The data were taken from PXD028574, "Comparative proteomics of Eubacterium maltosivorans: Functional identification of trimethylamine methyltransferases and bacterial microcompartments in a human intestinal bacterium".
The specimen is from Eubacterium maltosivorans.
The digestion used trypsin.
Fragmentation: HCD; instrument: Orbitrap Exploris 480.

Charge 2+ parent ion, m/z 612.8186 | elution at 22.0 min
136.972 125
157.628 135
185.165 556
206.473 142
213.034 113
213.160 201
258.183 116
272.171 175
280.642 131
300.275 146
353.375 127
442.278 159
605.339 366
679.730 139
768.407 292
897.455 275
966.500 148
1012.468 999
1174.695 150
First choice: VLDEYYAVPR
Assignment confidence: very high, 99%
Modifications: none; Molecular formula: C57H85N13O17; Theoretical neutral mass: 1223.6186 Da; Error: +3.3 ppm; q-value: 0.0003; Source protein: TIGR03960 family B12-binding radical SAM protein (CPZ25_003240, A0A4P9C6Z8); Residues: 433-442; Measured neutral mass: 1223.623 Da
Assigned peaks:
- y2, 272.17
- y4, 442.28
- y5, 605.34
- y6, 768.41
- y7, 897.46
- y8, 1012.47
- b2, 213.16
- a2, 185.17